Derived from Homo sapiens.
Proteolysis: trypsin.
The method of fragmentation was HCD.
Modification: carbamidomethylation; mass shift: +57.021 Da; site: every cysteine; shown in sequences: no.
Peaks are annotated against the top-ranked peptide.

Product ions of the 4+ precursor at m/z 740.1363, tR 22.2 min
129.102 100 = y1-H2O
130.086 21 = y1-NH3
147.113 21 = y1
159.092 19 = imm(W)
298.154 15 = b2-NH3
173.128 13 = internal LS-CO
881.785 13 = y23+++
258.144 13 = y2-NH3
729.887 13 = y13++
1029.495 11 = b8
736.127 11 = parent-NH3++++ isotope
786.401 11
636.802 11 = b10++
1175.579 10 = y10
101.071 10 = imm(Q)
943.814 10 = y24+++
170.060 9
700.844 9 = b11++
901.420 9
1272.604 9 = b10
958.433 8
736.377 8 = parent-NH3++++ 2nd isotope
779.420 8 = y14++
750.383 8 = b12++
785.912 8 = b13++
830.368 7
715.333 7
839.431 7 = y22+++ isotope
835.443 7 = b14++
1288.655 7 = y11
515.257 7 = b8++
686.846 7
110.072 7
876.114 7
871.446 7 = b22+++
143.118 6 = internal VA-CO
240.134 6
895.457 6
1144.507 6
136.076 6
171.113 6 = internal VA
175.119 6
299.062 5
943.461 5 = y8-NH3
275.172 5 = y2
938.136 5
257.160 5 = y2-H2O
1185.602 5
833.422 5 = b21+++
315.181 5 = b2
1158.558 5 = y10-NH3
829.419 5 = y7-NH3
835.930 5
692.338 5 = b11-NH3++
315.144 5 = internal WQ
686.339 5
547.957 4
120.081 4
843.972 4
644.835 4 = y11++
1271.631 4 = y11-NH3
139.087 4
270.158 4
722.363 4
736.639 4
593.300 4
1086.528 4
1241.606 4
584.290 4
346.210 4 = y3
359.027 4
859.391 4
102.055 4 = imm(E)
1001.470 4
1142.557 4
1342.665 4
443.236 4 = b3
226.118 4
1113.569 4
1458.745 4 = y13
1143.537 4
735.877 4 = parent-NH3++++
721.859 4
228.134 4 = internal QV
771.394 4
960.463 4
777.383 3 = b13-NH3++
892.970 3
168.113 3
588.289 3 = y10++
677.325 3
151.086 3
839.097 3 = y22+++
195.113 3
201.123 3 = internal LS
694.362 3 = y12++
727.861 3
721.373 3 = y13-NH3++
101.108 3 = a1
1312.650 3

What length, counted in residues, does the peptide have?
25 amino acid residues.

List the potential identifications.
KWQVSREDQDKVAVLSQNRTENAQK (99%)

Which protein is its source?
Acetyl-CoA acetyltransferase, cytosolic (ACAT2, Q9BWD1), residues 170 to 194.

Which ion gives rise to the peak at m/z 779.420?
m/z 779.420 = y14++; the last 14 residues (VAVLSQNRTENAQK), charge 2+.